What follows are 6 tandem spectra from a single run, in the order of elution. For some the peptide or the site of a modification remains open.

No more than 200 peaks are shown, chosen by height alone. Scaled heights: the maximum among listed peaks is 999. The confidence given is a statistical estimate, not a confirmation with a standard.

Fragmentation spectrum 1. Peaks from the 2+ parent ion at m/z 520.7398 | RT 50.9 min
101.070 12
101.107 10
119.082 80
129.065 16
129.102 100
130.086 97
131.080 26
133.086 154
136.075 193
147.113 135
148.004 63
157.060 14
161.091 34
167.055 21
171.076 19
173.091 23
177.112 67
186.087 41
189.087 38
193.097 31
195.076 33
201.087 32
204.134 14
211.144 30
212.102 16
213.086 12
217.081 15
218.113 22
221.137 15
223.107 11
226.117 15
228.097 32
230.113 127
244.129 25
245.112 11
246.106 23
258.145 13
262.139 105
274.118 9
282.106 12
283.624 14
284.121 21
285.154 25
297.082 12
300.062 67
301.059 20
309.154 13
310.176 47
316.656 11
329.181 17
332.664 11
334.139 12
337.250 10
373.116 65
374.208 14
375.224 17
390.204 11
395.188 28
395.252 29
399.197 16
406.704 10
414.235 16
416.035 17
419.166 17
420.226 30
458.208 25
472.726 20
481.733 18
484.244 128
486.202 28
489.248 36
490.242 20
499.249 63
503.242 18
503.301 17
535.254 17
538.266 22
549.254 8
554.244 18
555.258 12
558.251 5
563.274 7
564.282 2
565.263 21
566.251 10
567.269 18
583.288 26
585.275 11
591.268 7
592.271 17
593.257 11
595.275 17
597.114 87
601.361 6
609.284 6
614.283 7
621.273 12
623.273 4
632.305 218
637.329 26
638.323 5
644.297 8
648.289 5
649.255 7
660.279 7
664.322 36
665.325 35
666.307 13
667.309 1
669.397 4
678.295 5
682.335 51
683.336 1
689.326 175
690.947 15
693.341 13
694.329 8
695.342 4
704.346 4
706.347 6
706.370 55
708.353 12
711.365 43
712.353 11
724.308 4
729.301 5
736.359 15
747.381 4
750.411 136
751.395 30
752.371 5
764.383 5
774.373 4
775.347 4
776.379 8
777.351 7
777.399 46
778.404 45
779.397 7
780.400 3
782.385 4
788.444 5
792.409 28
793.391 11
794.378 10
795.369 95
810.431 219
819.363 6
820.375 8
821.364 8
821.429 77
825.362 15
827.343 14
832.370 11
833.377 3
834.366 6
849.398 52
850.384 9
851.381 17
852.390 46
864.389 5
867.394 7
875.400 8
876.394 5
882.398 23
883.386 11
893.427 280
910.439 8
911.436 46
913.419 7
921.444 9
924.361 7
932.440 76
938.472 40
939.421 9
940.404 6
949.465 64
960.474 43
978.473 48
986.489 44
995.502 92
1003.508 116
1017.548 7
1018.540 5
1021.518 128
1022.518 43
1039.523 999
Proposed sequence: (cam)-TSYPDC(cam)IK (uncertain, 40%)
Identified fragments: 632.31 is y5, 136.08 is Y immonium, 147.11 is y1, 129.10 is y1-H2O, 130.09 is y1-NH3, 795.37 is y6, 228.10 is b2-H2O, 420.23 is y3, 131.08 is a1, 246.11 is b2, 882.40 is y7, 218.11 is a2, 535.25 is y4, 316.66 is y5 2+, 101.11 is K immonium, 777.35 is y6-H2O, 864.39 is y7-H2O

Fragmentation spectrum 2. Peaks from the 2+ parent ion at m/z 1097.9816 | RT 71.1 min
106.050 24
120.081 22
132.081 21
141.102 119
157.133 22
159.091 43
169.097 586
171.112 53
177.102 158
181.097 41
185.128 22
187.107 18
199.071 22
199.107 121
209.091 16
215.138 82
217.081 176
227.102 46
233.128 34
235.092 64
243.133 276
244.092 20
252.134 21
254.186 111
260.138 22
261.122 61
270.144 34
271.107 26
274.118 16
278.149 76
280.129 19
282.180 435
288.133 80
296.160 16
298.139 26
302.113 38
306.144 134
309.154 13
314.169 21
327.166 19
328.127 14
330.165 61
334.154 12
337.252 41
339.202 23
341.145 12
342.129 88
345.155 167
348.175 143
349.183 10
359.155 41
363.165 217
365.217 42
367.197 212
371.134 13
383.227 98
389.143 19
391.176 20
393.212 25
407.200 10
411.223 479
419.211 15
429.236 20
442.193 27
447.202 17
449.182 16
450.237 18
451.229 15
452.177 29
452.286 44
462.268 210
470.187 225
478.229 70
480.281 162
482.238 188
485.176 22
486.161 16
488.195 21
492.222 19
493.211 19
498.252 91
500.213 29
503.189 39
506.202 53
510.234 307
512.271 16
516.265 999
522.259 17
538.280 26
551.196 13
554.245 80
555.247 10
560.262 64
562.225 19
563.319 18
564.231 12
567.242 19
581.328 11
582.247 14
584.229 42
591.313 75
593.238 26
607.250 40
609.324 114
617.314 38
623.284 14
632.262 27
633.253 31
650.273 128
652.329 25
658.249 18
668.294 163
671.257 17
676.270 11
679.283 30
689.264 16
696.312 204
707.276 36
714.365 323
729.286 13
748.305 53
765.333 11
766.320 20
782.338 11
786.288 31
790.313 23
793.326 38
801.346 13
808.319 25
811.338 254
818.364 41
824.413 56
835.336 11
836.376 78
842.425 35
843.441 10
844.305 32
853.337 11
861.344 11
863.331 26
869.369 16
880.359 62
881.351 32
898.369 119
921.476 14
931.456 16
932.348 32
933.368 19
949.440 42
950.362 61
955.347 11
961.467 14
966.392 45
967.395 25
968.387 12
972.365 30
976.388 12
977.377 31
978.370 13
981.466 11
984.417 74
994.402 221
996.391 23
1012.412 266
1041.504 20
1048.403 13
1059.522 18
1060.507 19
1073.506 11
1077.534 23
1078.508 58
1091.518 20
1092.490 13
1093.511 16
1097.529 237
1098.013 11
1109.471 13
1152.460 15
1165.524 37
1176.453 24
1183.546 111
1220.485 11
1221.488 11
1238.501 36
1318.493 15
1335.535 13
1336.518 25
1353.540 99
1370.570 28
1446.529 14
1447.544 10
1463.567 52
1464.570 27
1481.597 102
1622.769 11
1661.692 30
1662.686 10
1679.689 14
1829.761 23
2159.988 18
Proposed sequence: (cam)-FTGFWDSNPEDQPTPAIES (favoured, 70%)
Identified fragments: 516.27 is y5, 169.10 is internal PA, 411.22 is internal PAIE, 282.18 is internal PAI, 714.37 is y7, 510.23 is b4, 243.13 is internal IE, 1012.41 is b8, 811.34 is b6, 470.19 is internal PEDQ, 994.40 is b8-H2O, 363.17 is b3, 367.20 is internal PTPA, 696.31 is b5, 482.24 is a4, 217.08 is y2-H2O, 345.16 is b3-H2O, 480.28 is internal PTPAI, 177.10 is a1, 348.18 is y3, 306.14 is b2, 199.11 is internal PT, 898.37 is b7, 141.10 is internal PA-CO, 609.32 is internal PTPAIE, 1183.55 is y11, 1481.60 is b12, 1353.54 is b11, 383.23 is internal TPAI, 498.25 is y5-H2O, 342.13 is internal PED, 215.14 is internal IE-CO, 288.13 is b2-H2O, 278.15 is a2, 984.42 is a8, 235.09 is y2, 880.36 is b7-H2O, 330.17 is y3-H2O, 824.41 is y8-H2O, 171.11 is internal PT-CO, 506.20 is internal GFWD, 227.10 is internal PE, 159.09 is W immonium, 181.10 is internal PT-H2O, 503.19 is internal WDSN, 302.11 is internal WD, 793.33 is b6-H2O, 617.31 is y6, 1165.52 is y11-H2O, 1238.50 is b10, 842.43 is y8, 270.14 is internal TPA, 1661.69 is b14-H2O, 442.19 is internal DQPT, 1336.52 is b11-NH3, 106.05 is y1, 1829.76 is b16-H2O, 120.08 is F immonium, 185.13 is internal AI, 157.13 is internal AI-CO, 314.17 is internal AIE, 252.13 is internal TPA-H2O, 391.18 is internal GFW, 244.09 is internal DQ, 389.14 is internal WDS, 567.24 is internal PEDQP, 327.17 is internal QPT, 492.22 is b4-H2O, 209.09 is internal PE-H2O, 274.12 is internal WD-CO, 449.18 is internal FWD, 296.16 is internal PTP, 419.21 is y4, 1679.69 is b14, 309.15 is internal QPT-H2O, 1335.54 is b11-H2O, 371.13 is internal WDS-H2O, 1109.47 is b9, 334.15 is internal FW, 341.15 is internal NPE, 1662.69 is b14-H2O M+1

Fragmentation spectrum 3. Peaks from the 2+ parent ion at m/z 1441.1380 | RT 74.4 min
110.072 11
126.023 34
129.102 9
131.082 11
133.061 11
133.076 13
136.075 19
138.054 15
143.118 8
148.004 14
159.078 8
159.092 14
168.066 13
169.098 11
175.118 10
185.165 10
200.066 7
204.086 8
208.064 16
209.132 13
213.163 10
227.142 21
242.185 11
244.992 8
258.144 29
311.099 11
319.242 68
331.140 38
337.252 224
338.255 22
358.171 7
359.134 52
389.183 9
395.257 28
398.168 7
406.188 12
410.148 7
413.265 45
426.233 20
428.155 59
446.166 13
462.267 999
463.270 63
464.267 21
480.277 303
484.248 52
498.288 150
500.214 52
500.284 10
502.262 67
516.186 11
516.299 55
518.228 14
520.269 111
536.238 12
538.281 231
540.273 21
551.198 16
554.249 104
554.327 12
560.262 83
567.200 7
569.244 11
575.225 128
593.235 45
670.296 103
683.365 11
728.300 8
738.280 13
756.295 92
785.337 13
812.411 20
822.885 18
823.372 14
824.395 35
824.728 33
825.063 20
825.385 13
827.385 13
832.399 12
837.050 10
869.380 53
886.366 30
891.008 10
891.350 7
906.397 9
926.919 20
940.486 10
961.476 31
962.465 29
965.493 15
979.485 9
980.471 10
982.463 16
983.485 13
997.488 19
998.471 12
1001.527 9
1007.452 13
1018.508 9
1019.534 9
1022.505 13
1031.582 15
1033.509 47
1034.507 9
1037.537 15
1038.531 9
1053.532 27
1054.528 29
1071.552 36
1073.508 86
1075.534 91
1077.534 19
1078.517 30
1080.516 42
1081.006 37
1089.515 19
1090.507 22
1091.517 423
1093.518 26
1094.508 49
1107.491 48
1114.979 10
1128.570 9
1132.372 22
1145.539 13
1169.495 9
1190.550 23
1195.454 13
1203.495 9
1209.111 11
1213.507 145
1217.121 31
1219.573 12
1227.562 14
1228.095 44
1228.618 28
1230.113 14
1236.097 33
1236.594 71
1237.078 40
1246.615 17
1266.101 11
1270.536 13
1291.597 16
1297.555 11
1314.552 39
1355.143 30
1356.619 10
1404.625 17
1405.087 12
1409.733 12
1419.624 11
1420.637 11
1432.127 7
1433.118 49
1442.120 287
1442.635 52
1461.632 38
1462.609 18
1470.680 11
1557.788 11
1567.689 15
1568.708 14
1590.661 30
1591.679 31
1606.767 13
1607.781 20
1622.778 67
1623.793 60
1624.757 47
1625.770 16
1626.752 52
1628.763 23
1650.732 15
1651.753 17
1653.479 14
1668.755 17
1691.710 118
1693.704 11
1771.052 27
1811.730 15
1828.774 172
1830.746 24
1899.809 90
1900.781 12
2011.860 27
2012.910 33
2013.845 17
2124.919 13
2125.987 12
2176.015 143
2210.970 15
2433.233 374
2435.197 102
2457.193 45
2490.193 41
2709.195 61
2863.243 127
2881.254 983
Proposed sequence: D(cam)WSFYILAHTEFTPTETDTYAC(cam)R (uncertain, 50%) or (cam)-DWSFYILAHTEFTPTETDTYAC(cam)R (outside chance, 35%)
Identified fragments, taking the likeliest candidate: 2881.25 is precursor, 1828.77 is y15, 1213.51 is y10, 575.23 is b4-H2O, 1691.71 is y14, 670.30 is y5, 756.30 is b5, 1899.81 is y16, 2709.20 is y22, 428.16 is b3-H2O, 869.38 is b6, 359.13 is b2, 593.24 is b4, 1314.55 is y11, 331.14 is a2, 1461.63 is y12, 2012.91 is y17, 1590.66 is y13, 886.37 is y7, 1190.55 is b9, 136.08 is Y immonium, 1668.76 is b13, 982.46 is b7, 1291.60 is b10, 1650.73 is b13-H2O, 1811.73 is y15-NH3, 1567.69 is b12, 159.09 is W immonium, 446.17 is b3, 738.28 is b5-H2O, 998.47 is b16 2+, 406.19 is y3, 2125.99 is y18, 569.24 is y4, 110.07 is H immonium, 1420.64 is b11, 175.12 is y1, 728.30 is a5, 1432.13 is precursor-H2O 2+

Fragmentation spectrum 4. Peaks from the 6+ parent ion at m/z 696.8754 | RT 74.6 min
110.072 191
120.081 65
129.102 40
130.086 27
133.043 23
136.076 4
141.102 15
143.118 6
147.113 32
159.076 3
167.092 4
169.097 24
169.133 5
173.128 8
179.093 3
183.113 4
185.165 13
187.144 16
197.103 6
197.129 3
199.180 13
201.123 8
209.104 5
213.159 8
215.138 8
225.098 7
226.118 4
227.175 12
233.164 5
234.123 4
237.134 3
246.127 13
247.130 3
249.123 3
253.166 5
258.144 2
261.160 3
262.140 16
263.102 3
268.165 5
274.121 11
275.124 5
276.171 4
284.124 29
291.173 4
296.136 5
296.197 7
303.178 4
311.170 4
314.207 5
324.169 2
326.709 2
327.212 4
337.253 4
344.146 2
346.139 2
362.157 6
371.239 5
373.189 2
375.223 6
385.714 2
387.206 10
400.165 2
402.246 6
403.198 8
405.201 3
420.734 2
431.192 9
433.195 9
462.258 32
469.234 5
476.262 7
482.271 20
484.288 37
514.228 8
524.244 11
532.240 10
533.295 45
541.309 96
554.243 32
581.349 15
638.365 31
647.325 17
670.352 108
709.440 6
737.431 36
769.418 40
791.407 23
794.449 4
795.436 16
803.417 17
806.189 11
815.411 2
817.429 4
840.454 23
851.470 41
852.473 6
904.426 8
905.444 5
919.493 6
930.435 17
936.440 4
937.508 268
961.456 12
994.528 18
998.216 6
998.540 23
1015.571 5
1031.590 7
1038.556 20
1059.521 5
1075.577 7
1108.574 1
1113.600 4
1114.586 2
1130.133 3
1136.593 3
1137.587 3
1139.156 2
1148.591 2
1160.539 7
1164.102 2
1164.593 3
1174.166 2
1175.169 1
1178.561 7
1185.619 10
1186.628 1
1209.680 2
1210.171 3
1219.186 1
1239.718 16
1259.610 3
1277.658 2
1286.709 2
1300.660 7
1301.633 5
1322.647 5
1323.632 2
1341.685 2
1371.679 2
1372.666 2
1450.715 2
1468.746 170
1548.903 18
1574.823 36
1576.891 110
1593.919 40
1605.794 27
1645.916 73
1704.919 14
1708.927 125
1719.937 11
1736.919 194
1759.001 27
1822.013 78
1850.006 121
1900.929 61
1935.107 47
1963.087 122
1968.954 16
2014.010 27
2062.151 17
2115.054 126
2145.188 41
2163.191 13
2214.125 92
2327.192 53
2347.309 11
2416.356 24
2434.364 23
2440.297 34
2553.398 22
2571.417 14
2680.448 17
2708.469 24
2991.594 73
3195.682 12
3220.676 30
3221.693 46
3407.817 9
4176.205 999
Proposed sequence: (cam)-LRVDPVNFKLLSHC(cam)LLVTLASHHPADFTPAVHASLDK (favoured, 75%)
Identified fragments: 4176.21 is precursor, 937.51 is y9, 1736.92 is b14, 110.07 is H immonium, 1468.75 is y14, 2115.05 is y20, 1708.93 is a14, 1963.09 is b16, 1850.01 is b15, 1576.89 is b13, 670.35 is y6, 541.31 is b4, 2214.13 is y21, 1822.01 is a15, 2991.59 is b26, 120.08 is F immonium, 1900.93 is y18, 2327.19 is y22, 1935.11 is a16, 533.30 is y5, 851.47 is b7, 2145.19 is b18-H2O, 769.42 is y7, 129.10 is y1-H2O, 737.43 is b6, 2440.30 is y23, 147.11 is y1, 462.26 is y4, 638.37 is b5, 284.12 is internal PAD, 130.09 is y1-NH3, 1605.79 is y15, 2014.01 is y19, 2416.36 is b21-H2O, 169.10 is internal PA, 2708.47 is b23, 133.04 is C(cam) immonium, 2434.36 is b21, 998.54 is b8, 840.45 is y8, 2553.40 is b22-H2O, 1038.56 is y10, 1548.90 is a13, 2062.15 is b17, 187.14 is internal TL-CO, 1239.72 is b10, 262.14 is y2, 141.10 is internal PA-CO, 2571.42 is b22, 246.13 is internal C(cam)L-CO, 185.17 is internal LV-CO, 199.18 is internal LL-CO, 2163.19 is b18, 227.18 is internal LL, 2347.31 is b20, 274.12 is internal C(cam)L, 1185.62 is y11, 532.24 is internal PADFT, 387.21 is internal C(cam)LL, 3407.82 is b30, 433.20 is internal ASHH, 431.19 is internal PADF, 213.16 is internal LV, 173.13 is internal LS-CO, 215.14 is internal TL, 201.12 is internal LS, 476.26 is internal PAVHA, 1031.59 is b17 2+, 296.20 is internal LLS-H2O, 1300.66 is y12, 225.10 is internal SH, 852.47 is b7 M+1, 143.12 is a1, 375.22 is y3, 919.49 is y9-H2O, 197.10 is internal SH-CO, 362.16 is internal SHH, 209.10 is internal HA, 314.21 is internal LLS, 169.13 is internal PV-CO, 275.12 is internal HH, 296.14 is internal ASH, 268.17 is internal PAV, 276.17 is internal FK, 183.11 is internal LS-H2O, 311.17 is b5-NH3 2+, 327.21 is b2, 197.13 is internal PV, 159.08 is internal AS, 249.12 is internal FT, 247.13 is internal HH-CO, 1136.59 is b30 3+, 237.13 is internal VH, 263.10 is internal DF, 1130.13 is b19-NH3 2+, 258.14 is y5-H2O 2+, 420.73 is y8 2+, 1164.10 is y22 2+, 344.15 is internal SHH-H2O, 1450.72 is y14-H2O, 1371.68 is y13, 1174.17 is b20 2+, 1186.63 is y11 M+1

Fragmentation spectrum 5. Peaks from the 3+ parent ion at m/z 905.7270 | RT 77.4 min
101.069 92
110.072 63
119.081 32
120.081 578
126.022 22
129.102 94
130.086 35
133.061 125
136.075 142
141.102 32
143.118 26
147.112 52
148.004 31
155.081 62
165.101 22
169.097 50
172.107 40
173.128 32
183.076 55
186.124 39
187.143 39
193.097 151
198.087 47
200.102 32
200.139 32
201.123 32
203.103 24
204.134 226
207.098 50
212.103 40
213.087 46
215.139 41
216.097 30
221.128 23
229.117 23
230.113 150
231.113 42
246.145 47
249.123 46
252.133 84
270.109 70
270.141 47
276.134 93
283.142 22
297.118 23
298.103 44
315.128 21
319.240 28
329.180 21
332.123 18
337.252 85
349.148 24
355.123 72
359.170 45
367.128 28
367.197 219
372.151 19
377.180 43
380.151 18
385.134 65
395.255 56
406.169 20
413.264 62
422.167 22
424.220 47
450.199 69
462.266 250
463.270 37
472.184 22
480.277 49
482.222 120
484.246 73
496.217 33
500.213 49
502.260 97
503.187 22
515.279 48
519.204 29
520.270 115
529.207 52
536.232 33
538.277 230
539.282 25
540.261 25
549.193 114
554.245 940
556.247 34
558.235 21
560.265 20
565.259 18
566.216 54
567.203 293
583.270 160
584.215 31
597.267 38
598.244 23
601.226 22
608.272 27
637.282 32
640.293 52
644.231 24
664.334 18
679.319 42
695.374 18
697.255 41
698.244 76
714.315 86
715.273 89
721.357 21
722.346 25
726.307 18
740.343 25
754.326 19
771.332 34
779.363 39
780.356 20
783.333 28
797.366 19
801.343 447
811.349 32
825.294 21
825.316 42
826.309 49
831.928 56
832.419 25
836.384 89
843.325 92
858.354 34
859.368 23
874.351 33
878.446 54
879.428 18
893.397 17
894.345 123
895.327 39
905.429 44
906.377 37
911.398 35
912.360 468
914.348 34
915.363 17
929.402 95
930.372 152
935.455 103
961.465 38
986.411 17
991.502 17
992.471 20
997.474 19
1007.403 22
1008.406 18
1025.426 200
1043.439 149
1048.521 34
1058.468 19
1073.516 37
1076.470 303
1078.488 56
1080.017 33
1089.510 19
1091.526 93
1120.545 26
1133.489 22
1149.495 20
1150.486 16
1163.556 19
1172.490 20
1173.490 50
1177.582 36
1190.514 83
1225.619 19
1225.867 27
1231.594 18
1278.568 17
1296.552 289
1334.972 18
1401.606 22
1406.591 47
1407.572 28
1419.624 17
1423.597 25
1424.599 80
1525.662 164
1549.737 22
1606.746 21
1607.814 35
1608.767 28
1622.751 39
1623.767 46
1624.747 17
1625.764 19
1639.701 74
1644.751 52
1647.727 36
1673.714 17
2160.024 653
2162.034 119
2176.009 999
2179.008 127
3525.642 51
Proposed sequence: unidentified

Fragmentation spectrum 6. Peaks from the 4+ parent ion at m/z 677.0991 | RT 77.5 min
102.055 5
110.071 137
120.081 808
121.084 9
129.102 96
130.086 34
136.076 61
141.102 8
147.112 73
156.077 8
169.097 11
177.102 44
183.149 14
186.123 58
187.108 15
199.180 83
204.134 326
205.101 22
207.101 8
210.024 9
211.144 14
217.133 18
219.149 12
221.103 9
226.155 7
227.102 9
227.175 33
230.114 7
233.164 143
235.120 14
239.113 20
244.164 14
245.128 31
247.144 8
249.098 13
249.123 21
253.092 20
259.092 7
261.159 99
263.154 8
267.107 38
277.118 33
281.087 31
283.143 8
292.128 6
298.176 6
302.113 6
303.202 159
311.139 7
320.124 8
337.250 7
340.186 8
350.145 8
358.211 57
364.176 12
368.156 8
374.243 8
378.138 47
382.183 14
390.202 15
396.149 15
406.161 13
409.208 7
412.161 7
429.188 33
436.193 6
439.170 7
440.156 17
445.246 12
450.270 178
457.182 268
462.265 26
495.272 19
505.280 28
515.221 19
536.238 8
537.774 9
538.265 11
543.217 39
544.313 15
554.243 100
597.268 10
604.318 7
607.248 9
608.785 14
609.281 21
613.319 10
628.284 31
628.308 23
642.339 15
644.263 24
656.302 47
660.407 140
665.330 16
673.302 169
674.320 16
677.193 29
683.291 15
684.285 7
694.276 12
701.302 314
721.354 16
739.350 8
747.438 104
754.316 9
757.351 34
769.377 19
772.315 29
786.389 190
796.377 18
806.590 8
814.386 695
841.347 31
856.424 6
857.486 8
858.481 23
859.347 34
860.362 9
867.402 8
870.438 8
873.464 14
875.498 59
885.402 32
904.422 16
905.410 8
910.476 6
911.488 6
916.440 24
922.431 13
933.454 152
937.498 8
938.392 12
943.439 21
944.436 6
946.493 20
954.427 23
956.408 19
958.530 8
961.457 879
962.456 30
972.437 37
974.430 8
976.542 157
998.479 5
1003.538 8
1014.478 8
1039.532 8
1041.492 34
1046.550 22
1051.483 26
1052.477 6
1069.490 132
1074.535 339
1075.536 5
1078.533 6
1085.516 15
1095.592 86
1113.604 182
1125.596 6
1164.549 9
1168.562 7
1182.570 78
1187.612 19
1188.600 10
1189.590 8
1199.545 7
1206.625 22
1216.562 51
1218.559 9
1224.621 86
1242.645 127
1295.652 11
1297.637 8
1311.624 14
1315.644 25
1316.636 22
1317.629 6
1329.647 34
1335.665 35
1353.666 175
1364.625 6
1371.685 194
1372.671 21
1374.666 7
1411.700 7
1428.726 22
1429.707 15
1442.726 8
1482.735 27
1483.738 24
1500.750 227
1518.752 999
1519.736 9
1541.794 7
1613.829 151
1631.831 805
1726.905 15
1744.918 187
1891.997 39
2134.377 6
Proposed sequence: (cam)-FDHPFLFIIFEEHTQSPIFVGK (outside chance, 30%) or (cam)-FDHPFLFIIFEEHTQSPLFVGK (outside chance, 30%) or FDH(cam)PFLFIIFEEHTQSPIFVGK (outside chance, 5%)
Identified fragments, taking the likeliest candidate: 1518.75 is y13, 961.46 is b7, 120.08 is F immonium, 1631.83 is y14, 814.39 is b6, 1074.54 is b8, 204.13 is y2, 701.30 is b5, 457.18 is b3, 1500.75 is y13-H2O, 1371.69 is y12, 786.39 is a6, 1744.92 is y15, 1113.60 is y10, 450.27 is y4, 1353.67 is y12-H2O, 303.20 is y3, 976.54 is y9, 933.45 is a7, 1613.83 is y14-H2O, 233.16 is internal FL-CO, 660.41 is y6, 110.07 is H immonium, 1242.65 is y11, 747.44 is y7, 261.16 is internal FL, 129.10 is y1-H2O, 1224.62 is y11-H2O, 1095.59 is y10-H2O, 199.18 is internal II-CO, 147.11 is y1, 875.50 is y8, 186.12 is y2-H2O, 358.21 is internal PFL, 378.14 is internal EEH-H2O, 177.10 is a1, 543.22 is internal FEEH, 1892.00 is y16, 267.11 is internal EH, 130.09 is y1-NH3, 227.18 is internal II, 277.12 is internal FE, 429.19 is a3, 245.13 is internal PF, 962.46 is b7 M+1, 505.28 is internal PFLF, 1046.55 is a8, 249.12 is internal FE-CO, 943.44 is b7-H2O, 239.11 is internal HT, 253.09 is internal DH, 946.49 is y16 2+, 495.27 is internal HPFL, 1187.61 is b9, 796.38 is b6-H2O, 217.13 is internal PF-CO, 390.20 is internal IFE, 396.15 is internal EEH, 187.11 is y2-NH3, 1726.91 is y15-H2O, 683.29 is b5-H2O, 382.18 is internal HPF, 211.14 is internal PI, 183.15 is internal PI-CO, 235.12 is internal HP, 406.16 is internal FEE, 249.10 is internal EH-H2O, 445.25 is internal SPIF, 219.15 is internal FV-CO, 613.32 is y11-NH3 2+, 221.10 is internal HT-H2O, 121.08 is F immonium M+1, 537.77 is b8 2+, 368.16 is internal EHT, 1014.48 is b16-H2O 2+, 320.12 is b2, 857.49 is y8-H2O, 937.50 is y16-H2O 2+, 958.53 is y9-H2O, 374.24 is internal LFI, 247.14 is internal FV, 350.15 is internal DHP, 230.11 is internal TQ, 439.17 is b3-H2O, 259.09 is internal EE, 292.13 is a2, 298.18 is internal SPI, 302.11 is b2-H2O, 944.44 is b7-H2O M+1, 856.42 is b13-H2O 2+, 102.06 is E immonium, 1075.54 is b8 M+1

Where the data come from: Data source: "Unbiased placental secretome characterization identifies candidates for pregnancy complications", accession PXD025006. The specimen is from Mus musculus. The study characterises the proteins secreted by mouse placental endocrine (junctional zone) trophoblasts to build a placental secretome map and find candidate biomarkers of pregnancy complications. Conditioned media and cells of primary trophoblast cultures, FACS-sorted endocrine trophoblasts, and plasma from pregnant and non-pregnant mice were analysed by LC-MS/MS. Conditioned medium separated by SDS-PAGE with in-gel trypsin digestion; cells and plasma extracted with acetonitrile (plasma also SPE), reduced, alkylated and trypsin-digested; nano LC-MS/MS on Q Exactive Orbitrap. For digestion, trypsin was used. Analysis was carried out on Q Exactive.